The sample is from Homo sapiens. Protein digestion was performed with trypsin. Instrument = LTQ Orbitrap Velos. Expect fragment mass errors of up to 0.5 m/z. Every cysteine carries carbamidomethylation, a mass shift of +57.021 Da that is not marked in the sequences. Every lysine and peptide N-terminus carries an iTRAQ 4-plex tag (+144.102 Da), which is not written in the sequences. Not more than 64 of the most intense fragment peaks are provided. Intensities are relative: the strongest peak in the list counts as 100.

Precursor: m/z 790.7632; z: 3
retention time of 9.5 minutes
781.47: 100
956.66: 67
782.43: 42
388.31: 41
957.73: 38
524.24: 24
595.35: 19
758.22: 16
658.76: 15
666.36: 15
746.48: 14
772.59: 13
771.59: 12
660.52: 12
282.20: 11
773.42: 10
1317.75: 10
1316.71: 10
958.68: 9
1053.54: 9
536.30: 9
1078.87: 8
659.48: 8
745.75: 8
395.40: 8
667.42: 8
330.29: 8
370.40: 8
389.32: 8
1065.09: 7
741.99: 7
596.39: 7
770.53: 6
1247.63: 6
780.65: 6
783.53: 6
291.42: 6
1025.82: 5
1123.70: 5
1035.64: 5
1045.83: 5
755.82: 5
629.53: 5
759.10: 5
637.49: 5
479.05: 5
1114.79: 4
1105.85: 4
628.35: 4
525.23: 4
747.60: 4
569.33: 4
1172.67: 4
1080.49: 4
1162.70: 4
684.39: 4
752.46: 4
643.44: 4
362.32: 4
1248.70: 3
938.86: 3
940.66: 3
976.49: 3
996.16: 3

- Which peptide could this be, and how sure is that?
  HLEAADKGHS(ph)PAQKPK
Reliability: 0.99

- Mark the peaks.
  282.20 → b1
388.31 → y2
389.32 → y2 isotope
524.24 → b3
525.23 → b3 isotope
595.35 → b4
596.39 → b4 isotope
643.44 → y3-NH3
659.48 → y9 2+ or y14 3+
660.52 → y3
666.36 → b5
667.42 → b5 isotope
746.48 → y10-H3PO4 2+
758.22 → prec-H3PO4 3+
770.53 → y4-H2O
771.59 → y4-NH3
781.47 → b6
782.43 → b6 isotope
956.66 → y6
957.73 → y6 isotope
996.16 → y15-H3PO4 2+
1035.64 → b7-H2O
1053.54 → b7
1123.70 → y7
1162.70 → y8-H3PO4
1247.63 → b9
1248.70 → b9 isotope
1316.71 → b10-H3PO4
1317.75 → y9

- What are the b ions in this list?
  b1, b3, b4, b5, b6, b7 and b9.

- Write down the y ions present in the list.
  y2, y3, y6, y7 and y9.